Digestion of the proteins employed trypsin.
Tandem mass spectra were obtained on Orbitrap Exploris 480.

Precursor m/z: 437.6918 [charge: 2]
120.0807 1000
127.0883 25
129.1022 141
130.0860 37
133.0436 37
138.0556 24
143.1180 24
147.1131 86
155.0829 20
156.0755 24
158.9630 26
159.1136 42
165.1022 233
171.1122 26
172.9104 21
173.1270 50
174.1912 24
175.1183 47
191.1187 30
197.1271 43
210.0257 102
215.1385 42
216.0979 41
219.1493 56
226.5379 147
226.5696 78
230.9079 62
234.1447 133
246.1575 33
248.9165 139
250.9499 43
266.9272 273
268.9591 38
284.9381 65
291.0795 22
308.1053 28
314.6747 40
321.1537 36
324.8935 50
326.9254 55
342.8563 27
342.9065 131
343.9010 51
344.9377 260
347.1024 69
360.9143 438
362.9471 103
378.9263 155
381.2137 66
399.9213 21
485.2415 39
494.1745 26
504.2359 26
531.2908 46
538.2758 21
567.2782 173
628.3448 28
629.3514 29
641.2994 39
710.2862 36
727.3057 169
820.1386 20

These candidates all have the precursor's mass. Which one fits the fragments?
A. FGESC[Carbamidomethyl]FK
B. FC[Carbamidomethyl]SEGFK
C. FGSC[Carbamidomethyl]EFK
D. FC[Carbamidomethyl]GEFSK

FC[Carbamidomethyl]GEFSK, candidate D. Matched b and y fragment ions: 2 for A, 4 for B, 2 for C and 7 for D.

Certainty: 0.98
Interpreted peaks: 120.0807 (imm F), 567.2782 (y5), 727.3057 (y6), 129.1022 (y1-H2O), 234.1447 (y2), 147.1131 (y1), 347.1024 (internal-C[Carbamidomethyl]GE), 381.2137 (y3), 130.0860 (y1-NH3), 133.0436 (imm C(cam)), 710.2862 (y6-NH3), 308.1053 (b2), 494.1745 (b4)